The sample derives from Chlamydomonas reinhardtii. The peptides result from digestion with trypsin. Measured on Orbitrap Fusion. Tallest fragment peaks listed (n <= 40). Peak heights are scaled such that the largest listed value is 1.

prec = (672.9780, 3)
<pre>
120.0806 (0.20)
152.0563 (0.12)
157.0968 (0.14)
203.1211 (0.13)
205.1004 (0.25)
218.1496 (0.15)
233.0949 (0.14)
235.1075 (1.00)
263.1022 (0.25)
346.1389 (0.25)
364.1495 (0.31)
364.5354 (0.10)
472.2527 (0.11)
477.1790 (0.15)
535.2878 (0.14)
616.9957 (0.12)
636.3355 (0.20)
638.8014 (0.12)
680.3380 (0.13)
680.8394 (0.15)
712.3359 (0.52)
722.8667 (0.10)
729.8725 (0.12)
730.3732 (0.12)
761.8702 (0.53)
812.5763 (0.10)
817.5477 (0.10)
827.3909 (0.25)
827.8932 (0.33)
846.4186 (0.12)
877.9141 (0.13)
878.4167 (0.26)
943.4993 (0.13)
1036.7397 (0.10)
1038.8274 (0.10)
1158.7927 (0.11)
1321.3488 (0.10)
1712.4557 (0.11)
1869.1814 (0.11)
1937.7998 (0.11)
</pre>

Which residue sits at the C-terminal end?
Residue: lysine (K).

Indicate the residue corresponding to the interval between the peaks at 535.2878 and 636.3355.
The gap amounts to 101.0477; the matching residue is threonine (T) at residue mass 101.0477.

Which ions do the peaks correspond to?
120.0806 is F immonium; 205.1004 is internal TM-CO; 218.1496 is y2; 233.0949 is internal TM; 235.1075 is a2; 263.1022 is b2; 346.1389 is b3-H2O; 364.1495 is b3; 472.2527 is y9^2; 477.1790 is b4-H2O; 535.2878 is y5; 636.3355 is y6; 638.8014 is y12^2; 680.3380 is y13-CH4SO^2; 680.8394 is y13-CH4SO^2 M+1; 712.3359 is y13^2; 729.8725 is y14-CH4SO^2; 730.3732 is y14-CH4SO^2 M+1; 761.8702 is y14^2; 827.3909 is y15^2; 827.8932 is y15^2 M+1; 877.9141 is y16^2; 878.4167 is y16^2 M+1; 943.4993 is y9

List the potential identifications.
DFTMVFDAM[+15.9949]HAVTGPYAK
Assignment confidence: 99%

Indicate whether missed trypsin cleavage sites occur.
No.

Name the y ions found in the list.
y2, y5, y6, y9, y12, y13, y14, y15 and y16.

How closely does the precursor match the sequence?
Error 0.0 ppm vs. calculated m/z 672.9780.